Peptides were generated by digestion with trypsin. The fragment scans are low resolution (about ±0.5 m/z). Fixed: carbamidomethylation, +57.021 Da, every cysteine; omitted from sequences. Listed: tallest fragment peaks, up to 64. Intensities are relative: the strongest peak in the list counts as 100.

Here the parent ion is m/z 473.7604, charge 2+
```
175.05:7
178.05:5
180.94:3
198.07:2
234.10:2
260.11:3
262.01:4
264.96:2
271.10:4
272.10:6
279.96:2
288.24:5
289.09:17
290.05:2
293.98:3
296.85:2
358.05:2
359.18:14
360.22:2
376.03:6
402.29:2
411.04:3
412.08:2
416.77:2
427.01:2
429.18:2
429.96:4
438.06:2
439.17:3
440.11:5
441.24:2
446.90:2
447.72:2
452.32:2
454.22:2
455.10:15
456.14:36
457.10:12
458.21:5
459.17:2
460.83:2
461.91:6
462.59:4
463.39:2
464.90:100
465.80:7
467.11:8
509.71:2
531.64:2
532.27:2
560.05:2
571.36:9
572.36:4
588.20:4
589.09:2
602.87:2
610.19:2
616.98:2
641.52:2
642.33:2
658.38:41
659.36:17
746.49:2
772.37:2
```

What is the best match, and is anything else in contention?
#1 CQSVLAIR - 99%

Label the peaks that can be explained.
y1 175.05, b2-NH3 272.10, y2 288.24, b2 289.09, b3-H2O 358.05, y3 359.18, y3 M+1 360.22, b3 376.03, precursor-H2O^2 464.90, y5 571.36, y5 M+1 572.36, b5 588.20, b5 M+1 589.09, y6 658.38

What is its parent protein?
Uncharacterized protein (CHLRE_02g077850v5, A0A2K3E0A7), residues 699 to 706.

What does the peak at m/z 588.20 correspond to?
What appears at m/z 588.20 is b5, namely the first 5 residues (CQSVL), charge 1+.

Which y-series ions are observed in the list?
y1, y2, y3, y5 and y6.

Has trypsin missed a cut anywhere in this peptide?
No missed sites.